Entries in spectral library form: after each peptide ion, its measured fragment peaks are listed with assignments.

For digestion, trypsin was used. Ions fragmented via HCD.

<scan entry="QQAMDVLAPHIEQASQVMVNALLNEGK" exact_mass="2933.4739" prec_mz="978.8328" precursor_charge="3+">
<data>
<peak mz="173.1282" intensity="1581"/>
<peak mz="175.1187" intensity="1281"/>
<peak mz="178.3145" intensity="1478"/>
<peak mz="178.3213" intensity="2306"/>
<peak mz="185.1282" intensity="943"/>
<peak mz="201.1230" intensity="928"/>
<peak mz="204.1339" intensity="1013" ann="y2"/>
<peak mz="207.1125" intensity="2272"/>
<peak mz="216.0975" intensity="1276"/>
<peak mz="235.1075" intensity="2693"/>
<peak mz="235.1185" intensity="811"/>
<peak mz="240.0976" intensity="2000" ann="b2-NH3"/>
<peak mz="244.1652" intensity="2167"/>
<peak mz="257.1240" intensity="1467" ann="b2"/>
<peak mz="310.1759" intensity="797"/>
<peak mz="311.1349" intensity="2708" ann="b3-NH3"/>
<peak mz="318.1114" intensity="825" ann="int(AMD)"/>
<peak mz="328.1613" intensity="778" ann="b3"/>
<peak mz="341.1817" intensity="959"/>
<peak mz="353.2183" intensity="829"/>
<peak mz="359.2397" intensity="2285"/>
<peak mz="366.1771" intensity="1080"/>
<peak mz="382.1760" intensity="874"/>
<peak mz="442.1756" intensity="788" ann="b4-NH3"/>
<peak mz="447.2198" intensity="2147" ann="y4"/>
<peak mz="458.2977" intensity="1046"/>
<peak mz="474.2673" intensity="1343"/>
<peak mz="511.2875" intensity="1362"/>
<peak mz="537.7642" intensity="787"/>
<peak mz="557.2020" intensity="2825" ann="b5-NH3"/>
<peak mz="560.3036" intensity="2164" ann="y5"/>
<peak mz="587.3511" intensity="1357"/>
<peak mz="644.3724" intensity="7852"/>
<peak mz="656.2712" intensity="1918" ann="b6-NH3"/>
<peak mz="673.3881" intensity="1165" ann="y6"/>
<peak mz="676.3402" intensity="1049" ann="int(PHIEQA)"/>
<peak mz="722.3134" intensity="992"/>
<peak mz="734.3179" intensity="1361"/>
<peak mz="743.4408" intensity="2952"/>
<peak mz="769.3565" intensity="1001" ann="b7-NH3"/>
<peak mz="793.3842" intensity="923"/>
<peak mz="803.3445" intensity="911"/>
<peak mz="803.8455" intensity="1349"/>
<peak mz="830.3580" intensity="1385"/>
<peak mz="830.4729" intensity="4685"/>
<peak mz="838.8630" intensity="2006"/>
<peak mz="839.3634" intensity="3064"/>
<peak mz="839.4108" intensity="1249" ann="b8-H2O"/>
<peak mz="840.5561" intensity="1116"/>
<peak mz="858.4676" intensity="3281" ann="y8"/>
<peak mz="865.4203" intensity="975" ann="b16-H2O++"/>
<peak mz="891.4326" intensity="799"/>
<peak mz="893.4594" intensity="3579" ann="y25+++"/>
<peak mz="895.9070" intensity="1483"/>
<peak mz="914.9553" intensity="781" ann="b17-H2O++"/>
<peak mz="915.4509" intensity="1138" ann="b17-NH3++"/>
<peak mz="927.1430" intensity="918"/>
<peak mz="957.5355" intensity="2815" ann="y9"/>
<peak mz="959.5152" intensity="5820"/>
<peak mz="972.8276" intensity="850" ann="precursor-H2O+++"/>
<peak mz="989.5046" intensity="5259"/>
<peak mz="1025.5537" intensity="1620"/>
<peak mz="1030.5518" intensity="8257"/>
<peak mz="1039.5389" intensity="2401" ann="y19++"/>
<peak mz="1039.6256" intensity="1494"/>
<peak mz="1056.6305" intensity="1003"/>
<peak mz="1057.6323" intensity="1649"/>
<peak mz="1075.0571" intensity="869" ann="y20++"/>
<peak mz="1075.5570" intensity="1512" ann="y20++ isotope"/>
<peak mz="1088.5760" intensity="4326" ann="y10"/>
<peak mz="1131.5969" intensity="829" ann="y21++"/>
<peak mz="1143.6364" intensity="5449"/>
<peak mz="1144.6392" intensity="5771"/>
<peak mz="1154.6014" intensity="1725"/>
<peak mz="1175.6094" intensity="1170"/>
<peak mz="1181.1324" intensity="837" ann="y22++"/>
<peak mz="1184.6873" intensity="1527"/>
<peak mz="1185.6912" intensity="2303"/>
<peak mz="1187.6432" intensity="2527" ann="y11"/>
<peak mz="1235.6805" intensity="1277"/>
<peak mz="1238.6473" intensity="1008" ann="y23++"/>
<peak mz="1256.7208" intensity="1509"/>
<peak mz="1257.7228" intensity="1565"/>
<peak mz="1276.6348" intensity="1658"/>
<peak mz="1291.1555" intensity="781"/>
<peak mz="1313.7452" intensity="1351"/>
<peak mz="1314.6674" intensity="10000"/>
<peak mz="1327.7568" intensity="1011"/>
<peak mz="1328.7606" intensity="1030"/>
<peak mz="1339.6849" intensity="3787" ann="y25++"/>
<peak mz="1350.1700" intensity="1132"/>
<peak mz="1383.7738" intensity="975"/>
<peak mz="1384.7841" intensity="1565"/>
<peak mz="1402.7340" intensity="1837" ann="y13"/>
<peak mz="1473.7683" intensity="1117" ann="y14"/>
<peak mz="1484.7729" intensity="2224"/>
<peak mz="1676.7144" intensity="1052"/>
<peak mz="1677.7200" intensity="1641"/>
<peak mz="1730.8646" intensity="1324" ann="y16"/>
<peak mz="1790.8040" intensity="1044"/>
</data>
</scan>
Chance of being right: 0.99

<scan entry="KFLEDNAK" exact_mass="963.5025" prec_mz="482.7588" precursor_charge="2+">
<data>
<peak mz="101.1074" intensity="663" ann="a1"/>
<peak mz="102.0914" intensity="182"/>
<peak mz="112.0757" intensity="107"/>
<peak mz="120.0808" intensity="649" ann="Imm-F"/>
<peak mz="129.1023" intensity="10000" ann="y1-H2O"/>
<peak mz="129.1055" intensity="120"/>
<peak mz="130.0862" intensity="902" ann="y1-NH3"/>
<peak mz="147.1128" intensity="1559" ann="y1"/>
<peak mz="178.3186" intensity="378"/>
<peak mz="197.1647" intensity="265"/>
<peak mz="200.1393" intensity="171" ann="y2-H2O"/>
<peak mz="218.1498" intensity="838" ann="y2"/>
<peak mz="230.0770" intensity="203" ann="int(DN)"/>
<peak mz="231.1491" intensity="1515"/>
<peak mz="233.1647" intensity="573" ann="int(FL-CO)"/>
<peak mz="243.1338" intensity="234" ann="int(LE)"/>
<peak mz="248.1757" intensity="233" ann="a2"/>
<peak mz="258.1599" intensity="613" ann="b2-H2O"/>
<peak mz="259.1440" intensity="743" ann="b2-NH3"/>
<peak mz="261.1596" intensity="484" ann="int(FL)"/>
<peak mz="276.1706" intensity="712" ann="b2"/>
<peak mz="301.1143" intensity="317" ann="int(DNA)"/>
<peak mz="315.1662" intensity="522" ann="y3-NH3"/>
<peak mz="332.1928" intensity="1959" ann="y3"/>
<peak mz="341.1091" intensity="301" ann="int(EDN-H2O)"/>
<peak mz="358.1608" intensity="230" ann="int(LED)"/>
<peak mz="359.1195" intensity="324" ann="int(EDN)"/>
<peak mz="361.2595" intensity="141" ann="a3"/>
<peak mz="371.2441" intensity="361" ann="b3-H2O"/>
<peak mz="372.2280" intensity="211" ann="b3-NH3"/>
<peak mz="389.2546" intensity="356" ann="b3"/>
<peak mz="390.2023" intensity="190" ann="int(FLE)"/>
<peak mz="412.1465" intensity="238"/>
<peak mz="412.1830" intensity="222"/>
<peak mz="430.1568" intensity="465" ann="int(EDNA)"/>
<peak mz="430.1932" intensity="532" ann="y4-NH3"/>
<peak mz="447.2198" intensity="1963" ann="y4"/>
<peak mz="465.2402" intensity="157"/>
<peak mz="465.7344" intensity="139"/>
<peak mz="472.2037" intensity="302" ann="int(LEDN)"/>
<peak mz="473.7532" intensity="151" ann="precursor-H2O++"/>
<peak mz="474.2455" intensity="2134" ann="precursor-NH3++"/>
<peak mz="498.2195" intensity="176"/>
<peak mz="501.2702" intensity="101" ann="b4-NH3"/>
<peak mz="505.2295" intensity="291" ann="int(FLED)"/>
<peak mz="515.2462" intensity="179"/>
<peak mz="518.2972" intensity="206" ann="b4"/>
<peak mz="523.2147" intensity="120"/>
<peak mz="526.2144" intensity="203"/>
<peak mz="541.2253" intensity="254"/>
<peak mz="543.2406" intensity="677"/>
<peak mz="558.2516" intensity="564" ann="y5-H2O"/>
<peak mz="559.2357" intensity="174" ann="y5-NH3"/>
<peak mz="576.2621" intensity="2908" ann="y5"/>
<peak mz="602.2461" intensity="113"/>
<peak mz="615.3127" intensity="138" ann="b5-H2O"/>
<peak mz="616.2977" intensity="247" ann="b5-NH3"/>
<peak mz="619.2716" intensity="267"/>
<peak mz="633.3238" intensity="593" ann="b5"/>
<peak mz="645.2875" intensity="179"/>
<peak mz="654.3089" intensity="169"/>
<peak mz="662.3143" intensity="102"/>
<peak mz="671.3354" intensity="226" ann="y6-H2O"/>
<peak mz="672.3195" intensity="346" ann="y6-NH3"/>
<peak mz="673.2823" intensity="161"/>
<peak mz="689.3461" intensity="8384" ann="y6"/>
<peak mz="690.3085" intensity="478"/>
<peak mz="730.3404" intensity="454" ann="b6-NH3"/>
<peak mz="747.3666" intensity="388" ann="b6"/>
<peak mz="773.3826" intensity="123"/>
<peak mz="790.4090" intensity="265" ann="a7"/>
<peak mz="800.3935" intensity="134" ann="b7-H2O"/>
<peak mz="801.3787" intensity="371" ann="b7-NH3"/>
<peak mz="818.4036" intensity="753" ann="b7"/>
<peak mz="819.3916" intensity="552" ann="y7-NH3"/>
<peak mz="836.4142" intensity="9829" ann="y7"/>
<peak mz="846.3988" intensity="302"/>
</data>
</scan>
Chance of being right: 0.99

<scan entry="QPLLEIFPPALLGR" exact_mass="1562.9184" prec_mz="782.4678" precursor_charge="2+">
<data>
<peak mz="136.0755" intensity="462"/>
<peak mz="141.1020" intensity="258" ann="int(PA-CO)"/>
<peak mz="148.5075" intensity="489"/>
<peak mz="159.0914" intensity="196"/>
<peak mz="169.0970" intensity="304" ann="int(PA)"/>
<peak mz="169.1333" intensity="587"/>
<peak mz="171.1125" intensity="258" ann="int(LG)"/>
<peak mz="175.1187" intensity="760" ann="y1"/>
<peak mz="178.3177" intensity="2220"/>
<peak mz="183.1489" intensity="343" ann="int(PL-CO)"/>
<peak mz="185.1283" intensity="237" ann="int(AL)"/>
<peak mz="185.1646" intensity="440"/>
<peak mz="197.1281" intensity="358"/>
<peak mz="199.1802" intensity="513" ann="int(LL-CO)"/>
<peak mz="201.1231" intensity="578"/>
<peak mz="208.1078" intensity="1031" ann="b2-H2O"/>
<peak mz="209.0918" intensity="317" ann="b2-NH3"/>
<peak mz="211.1435" intensity="392" ann="int(PL)"/>
<peak mz="213.1594" intensity="400"/>
<peak mz="215.1387" intensity="762" ann="int(LE-CO)"/>
<peak mz="226.1184" intensity="320" ann="b2"/>
<peak mz="227.1750" intensity="438" ann="int(LL)"/>
<peak mz="228.1341" intensity="273"/>
<peak mz="229.1180" intensity="409"/>
<peak mz="233.1315" intensity="1383"/>
<peak mz="242.1495" intensity="198"/>
<peak mz="243.1336" intensity="977" ann="int(LE)"/>
<peak mz="261.1263" intensity="853"/>
<peak mz="261.1593" intensity="231" ann="int(IF)"/>
<peak mz="294.1809" intensity="945"/>
<peak mz="312.1773" intensity="387"/>
<peak mz="322.1758" intensity="540" ann="b3-NH3"/>
<peak mz="330.1476" intensity="266"/>
<peak mz="339.2025" intensity="725" ann="b3"/>
<peak mz="342.2021" intensity="314"/>
<peak mz="345.2236" intensity="212" ann="y3"/>
<peak mz="348.1578" intensity="280"/>
<peak mz="356.2176" intensity="763" ann="int(LLE)"/>
<peak mz="362.2283" intensity="469" ann="y7++"/>
<peak mz="364.2337" intensity="234"/>
<peak mz="407.2650" intensity="2053"/>
<peak mz="413.2390" intensity="287"/>
<peak mz="419.3475" intensity="267"/>
<peak mz="434.2761" intensity="345" ann="b4-H2O"/>
<peak mz="435.2598" intensity="1638" ann="b4-NH3"/>
<peak mz="440.7409" intensity="311"/>
<peak mz="452.2862" intensity="199" ann="b4"/>
<peak mz="454.2740" intensity="190"/>
<peak mz="473.1461" intensity="590"/>
<peak mz="563.3178" intensity="683" ann="b5-H2O"/>
<peak mz="564.3021" intensity="2644" ann="b5-NH3"/>
<peak mz="581.3290" intensity="277" ann="b5"/>
<peak mz="626.3981" intensity="528" ann="y6"/>
<peak mz="629.3718" intensity="359"/>
<peak mz="631.3802" intensity="209"/>
<peak mz="676.4019" intensity="361" ann="b6-H2O"/>
<peak mz="677.3881" intensity="451" ann="b6-NH3"/>
<peak mz="706.4253" intensity="370" ann="y7-NH3"/>
<peak mz="707.4268" intensity="423"/>
<peak mz="722.9218" intensity="325"/>
<peak mz="723.4501" intensity="6792" ann="y7"/>
<peak mz="734.3797" intensity="228"/>
<peak mz="743.4142" intensity="583"/>
<peak mz="759.3832" intensity="216"/>
<peak mz="764.9558" intensity="227"/>
<peak mz="773.4603" intensity="10000" ann="precursor-H2O++"/>
<peak mz="808.3661" intensity="273"/>
<peak mz="823.4704" intensity="272" ann="b7-H2O"/>
<peak mz="838.3900" intensity="196"/>
<peak mz="852.9175" intensity="191"/>
<peak mz="853.9136" intensity="212"/>
<peak mz="870.5186" intensity="5283" ann="y8"/>
<peak mz="880.4739" intensity="801"/>
<peak mz="894.1390" intensity="218"/>
<peak mz="894.8106" intensity="331"/>
<peak mz="909.9562" intensity="213"/>
<peak mz="943.5276" intensity="322"/>
<peak mz="958.4417" intensity="329"/>
<peak mz="971.4319" intensity="332"/>
<peak mz="983.6024" intensity="3679" ann="y9"/>
<peak mz="993.5571" intensity="751"/>
<peak mz="1001.5181" intensity="260"/>
<peak mz="1018.0457" intensity="194"/>
<peak mz="1027.0581" intensity="226"/>
<peak mz="1032.5094" intensity="189"/>
<peak mz="1050.5449" intensity="417"/>
<peak mz="1057.5129" intensity="484"/>
<peak mz="1094.6329" intensity="304" ann="y10-H2O"/>
<peak mz="1106.1060" intensity="292"/>
<peak mz="1112.6440" intensity="3535" ann="y10"/>
<peak mz="1114.5977" intensity="668"/>
<peak mz="1121.5591" intensity="210"/>
<peak mz="1159.6035" intensity="204"/>
<peak mz="1160.6091" intensity="223"/>
<peak mz="1192.6335" intensity="215"/>
<peak mz="1225.7285" intensity="1143" ann="y11"/>
<peak mz="1227.6426" intensity="296"/>
<peak mz="1234.6964" intensity="836"/>
<peak mz="1338.8108" intensity="1600" ann="y12"/>
<peak mz="1444.8359" intensity="322"/>
</data>
</scan>
Chance of being right: 0.99

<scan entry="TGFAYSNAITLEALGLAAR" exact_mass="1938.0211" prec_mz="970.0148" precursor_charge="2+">
<data>
<peak mz="169.1333" intensity="2607"/>
<peak mz="175.1187" intensity="1567" ann="y1"/>
<peak mz="178.3142" intensity="1216"/>
<peak mz="178.3208" intensity="2654"/>
<peak mz="197.1281" intensity="2457"/>
<peak mz="212.1026" intensity="464"/>
<peak mz="226.1184" intensity="1207"/>
<peak mz="228.1339" intensity="942"/>
<peak mz="242.1498" intensity="652"/>
<peak mz="243.1084" intensity="548"/>
<peak mz="296.1966" intensity="845"/>
<peak mz="303.1119" intensity="465"/>
<peak mz="306.1445" intensity="721" ann="b3"/>
<peak mz="315.2024" intensity="1594"/>
<peak mz="336.1186" intensity="502"/>
<peak mz="342.1293" intensity="673"/>
<peak mz="356.1924" intensity="1599"/>
<peak mz="377.1813" intensity="729" ann="b4"/>
<peak mz="385.6932" intensity="619"/>
<peak mz="386.1488" intensity="526"/>
<peak mz="391.1610" intensity="452"/>
<peak mz="417.2206" intensity="797"/>
<peak mz="420.2257" intensity="505"/>
<peak mz="430.2297" intensity="844"/>
<peak mz="457.2191" intensity="576"/>
<peak mz="465.7077" intensity="607"/>
<peak mz="469.2770" intensity="824"/>
<peak mz="484.2525" intensity="470"/>
<peak mz="487.2993" intensity="746" ann="y5"/>
<peak mz="528.2415" intensity="527"/>
<peak mz="545.2674" intensity="6660"/>
<peak mz="554.2791" intensity="1470"/>
<peak mz="556.2867" intensity="834"/>
<peak mz="626.2568" intensity="797"/>
<peak mz="656.3009" intensity="456"/>
<peak mz="671.3141" intensity="1235"/>
<peak mz="671.4187" intensity="467" ann="y7"/>
<peak mz="696.4036" intensity="861"/>
<peak mz="713.4194" intensity="885"/>
<peak mz="739.3409" intensity="584"/>
<peak mz="740.3794" intensity="1608"/>
<peak mz="757.2978" intensity="475"/>
<peak mz="768.3670" intensity="543"/>
<peak mz="770.3785" intensity="10000"/>
<peak mz="800.4620" intensity="1329" ann="y8"/>
<peak mz="811.8719" intensity="587"/>
<peak mz="839.4451" intensity="641"/>
<peak mz="844.4606" intensity="492"/>
<peak mz="867.4354" intensity="2130"/>
<peak mz="870.3804" intensity="466"/>
<peak mz="905.9138" intensity="1322"/>
<peak mz="911.7628" intensity="1194"/>
<peak mz="912.0978" intensity="1663"/>
<peak mz="912.4293" intensity="981"/>
<peak mz="913.5453" intensity="1094" ann="y9"/>
<peak mz="930.4088" intensity="4380"/>
<peak mz="933.4869" intensity="475"/>
<peak mz="941.4323" intensity="1617"/>
<peak mz="955.4434" intensity="615"/>
<peak mz="955.7776" intensity="1282"/>
<peak mz="956.1111" intensity="1550"/>
<peak mz="966.5028" intensity="790"/>
<peak mz="967.5062" intensity="939"/>
<peak mz="973.5004" intensity="1162"/>
<peak mz="991.0046" intensity="475"/>
<peak mz="997.9738" intensity="3916"/>
<peak mz="998.5338" intensity="687"/>
<peak mz="1001.4467" intensity="3337"/>
<peak mz="1014.5926" intensity="3779" ann="y10"/>
<peak mz="1037.5403" intensity="1328"/>
<peak mz="1054.5155" intensity="1776"/>
<peak mz="1059.5072" intensity="463"/>
<peak mz="1070.5148" intensity="1167"/>
<peak mz="1072.4846" intensity="1603"/>
<peak mz="1078.5342" intensity="501"/>
<peak mz="1086.5811" intensity="564"/>
<peak mz="1123.0428" intensity="940"/>
<peak mz="1127.6775" intensity="2480" ann="y11"/>
<peak mz="1172.5875" intensity="586"/>
<peak mz="1196.5785" intensity="482"/>
<peak mz="1197.5802" intensity="544"/>
<peak mz="1198.7142" intensity="1147" ann="y12"/>
<peak mz="1232.5138" intensity="983"/>
<peak mz="1300.6404" intensity="457"/>
<peak mz="1312.7559" intensity="1549" ann="y13"/>
<peak mz="1318.6188" intensity="627"/>
<peak mz="1355.6385" intensity="535"/>
<peak mz="1356.6510" intensity="777"/>
<peak mz="1367.6403" intensity="771"/>
<peak mz="1389.6873" intensity="534"/>
<peak mz="1390.6848" intensity="653"/>
<peak mz="1396.6660" intensity="677"/>
<peak mz="1397.6632" intensity="1100"/>
<peak mz="1399.7872" intensity="2849" ann="y14"/>
<peak mz="1404.5603" intensity="1008"/>
<peak mz="1413.7323" intensity="532"/>
<peak mz="1432.6986" intensity="541"/>
<peak mz="1551.6304" intensity="573"/>
<peak mz="1562.8497" intensity="1180" ann="y15"/>
<peak mz="1640.8611" intensity="445"/>
</data>
</scan>
Chance of being right: 0.99